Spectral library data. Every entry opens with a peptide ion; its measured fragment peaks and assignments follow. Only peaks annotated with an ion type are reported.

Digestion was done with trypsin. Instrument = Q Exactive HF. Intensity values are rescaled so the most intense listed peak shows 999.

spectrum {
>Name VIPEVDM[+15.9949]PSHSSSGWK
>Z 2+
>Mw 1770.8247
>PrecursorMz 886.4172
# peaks
129.102 / 285 = y1-18
130.086 / 200 = y1-17
147.113 / 266 = y1
159.091 / 263 = immonium W
185.164 / 670 = a2
213.160 / 142 = b2
326.170 / 431 = int(PEV)
333.191 / 122 = y2
362.135 / 95 = int(VDM[+15.9949])
390.216 / 111 = y3
441.197 / 634 = int(PEVD)
477.244 / 224 = y4
564.272 / 182 = y5
588.234 / 111 = int(PEVDM[+15.9949])
651.310 / 449 = y6
780.337 / 153 = y14^2
788.364 / 168 = y7
875.394 / 176 = y8
972.453 / 999 = y9
1055.484 / 376 = y10-64
1119.482 / 133 = y10
1170.507 / 279 = y11-64
1234.520 / 179 = y11
1269.580 / 189 = y12-64
1333.567 / 128 = y12
}
Probability correct: 0.99

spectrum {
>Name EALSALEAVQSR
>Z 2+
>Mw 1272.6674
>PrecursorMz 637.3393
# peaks
173.092 / 590 = a2
175.119 / 457 = y1
201.087 / 771 = b2
390.212 / 312 = y3
472.252 / 340 = y4-17
489.276 / 400 = y4
560.314 / 614 = y5
689.357 / 999 = y6
802.436 / 892 = y7
873.481 / 432 = y8
960.504 / 716 = y9
}
Probability correct: 0.99

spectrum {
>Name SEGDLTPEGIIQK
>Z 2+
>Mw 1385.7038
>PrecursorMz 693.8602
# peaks
129.102 / 999 = y1-18
147.113 / 199 = y1
189.087 / 583 = a2
217.082 / 625 = b2
257.160 / 95 = y2-18
258.145 / 255 = y2-17
274.104 / 153 = b3
275.172 / 214 = y2
284.124 / 274 = int(PEG)
302.099 / 135 = int(EGD)
371.118 / 163 = b4-18
387.188 / 91 = int(GDLT)
388.254 / 360 = y3
389.131 / 222 = b4
397.210 / 422 = int(PEGI)
510.291 / 237 = int(PEGII)
558.358 / 213 = y5
784.457 / 825 = y7
885.501 / 258 = y8
}
Probability correct: 0.99

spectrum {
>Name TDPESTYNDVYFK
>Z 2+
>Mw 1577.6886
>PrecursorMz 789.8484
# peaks
120.081 / 579 = immonium F
129.102 / 999 = y1-18
130.087 / 226 = y1-17
136.075 / 847 = immonium Y
147.113 / 511 = y1
217.083 / 147 = b2
294.182 / 281 = y2
296.125 / 165 = b3-18
314.135 / 400 = b3
342.130 / 183 = int(DPE)
379.163 / 126 = int(TYN)
393.140 / 115 = int(YND)
457.245 / 297 = y3
556.317 / 153 = y4
948.450 / 136 = y7
1136.518 / 206 = y9
}
Probability correct: 0.99

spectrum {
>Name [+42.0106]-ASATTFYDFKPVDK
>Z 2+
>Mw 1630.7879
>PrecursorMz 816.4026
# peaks
120.081 / 668 = immonium F
129.102 / 846 = y1-18
130.087 / 306 = y1-17
131.082 / 73 = int(SA-28)
136.076 / 208 = immonium Y
147.113 / 228 = y1
159.077 / 83 = int(SA)
169.133 / 147 = int(PV-28)
173.092 / 76 = a2
183.077 / 351 = b2-18
197.128 / 88 = int(PV)
201.087 / 337 = b2
221.130 / 176 = int(TF-28)
242.112 / 158 = int(SAT-18)
244.129 / 150 = a3
249.123 / 106 = int(TF)
254.113 / 485 = b3-18
260.124 / 88 = int(SAT)
262.138 / 327 = y2
272.124 / 296 = b3
276.171 / 154 = int(FK)
279.099 / 114 = int(YD)
312.155 / 144 = int(PVD)
355.159 / 323 = b4-18
373.175 / 153 = b4
412.183 / 114 = int(TFY)
426.167 / 219 = int(FYD)
440.251 / 126 = y4-18
456.209 / 274 = b5-18
458.260 / 999 = y4
527.212 / 90 = int(TFYD)
586.357 / 150 = y5
733.425 / 119 = y6
848.451 / 152 = y7
1011.508 / 144 = y8
}
Probability correct: 0.99

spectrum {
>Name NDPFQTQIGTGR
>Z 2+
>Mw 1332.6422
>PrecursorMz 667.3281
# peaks
120.081 / 508 = immonium F
158.092 / 131 = y1-17
175.119 / 999 = y1
309.121 / 156 = b3-18
373.185 / 164 = y4-17
390.210 / 330 = y4
503.294 / 155 = y5
631.352 / 156 = y6
732.403 / 411 = y7
860.449 / 213 = y8
1007.523 / 211 = y9
1104.577 / 171 = y10
}
Probability correct: 0.99